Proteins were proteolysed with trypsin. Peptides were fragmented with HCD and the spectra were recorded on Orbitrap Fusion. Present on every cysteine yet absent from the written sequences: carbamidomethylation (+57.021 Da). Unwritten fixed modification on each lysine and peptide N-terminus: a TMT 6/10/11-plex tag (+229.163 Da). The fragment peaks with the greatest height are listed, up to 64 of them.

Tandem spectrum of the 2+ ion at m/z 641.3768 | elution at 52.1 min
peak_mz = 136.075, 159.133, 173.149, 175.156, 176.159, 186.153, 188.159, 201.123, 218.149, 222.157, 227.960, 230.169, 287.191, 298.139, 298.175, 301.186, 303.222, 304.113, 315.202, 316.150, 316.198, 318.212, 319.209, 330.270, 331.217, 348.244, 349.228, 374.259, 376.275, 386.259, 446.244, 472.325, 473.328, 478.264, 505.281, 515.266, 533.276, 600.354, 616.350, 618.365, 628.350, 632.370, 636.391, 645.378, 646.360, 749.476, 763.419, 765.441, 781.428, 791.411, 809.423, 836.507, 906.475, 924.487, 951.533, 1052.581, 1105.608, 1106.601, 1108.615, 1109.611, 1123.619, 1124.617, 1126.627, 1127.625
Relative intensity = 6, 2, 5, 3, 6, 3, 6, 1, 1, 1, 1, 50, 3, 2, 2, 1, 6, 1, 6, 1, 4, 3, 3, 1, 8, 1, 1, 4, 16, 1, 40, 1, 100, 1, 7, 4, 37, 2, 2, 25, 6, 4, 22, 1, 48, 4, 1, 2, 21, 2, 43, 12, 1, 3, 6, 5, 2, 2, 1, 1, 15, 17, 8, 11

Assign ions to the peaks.
473.328 -> y2 | 230.169 -> tag ion | 646.360 -> b4 | 809.423 -> b5 | 446.244 -> b2 | 533.276 -> b3 | 618.365 -> a4 | 636.391 -> y3 | 781.428 -> a5 | 376.275 -> y1 | 836.507 -> y5 | 331.217 -> b1 | 505.281 -> a3 | 951.533 -> y6 | 136.075 -> imm Y | 303.222 -> a1 | 628.350 -> b4-H2O | 632.370 -> parent-H2O^2 | 515.266 -> b3-H2O | 749.476 -> y4 | 298.139 -> int DSL-H2O | 791.411 -> b5-H2O | 316.150 -> int DSL | 906.475 -> b6 | 201.123 -> int SL

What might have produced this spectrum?
TDSLYPK - almost certain, 99%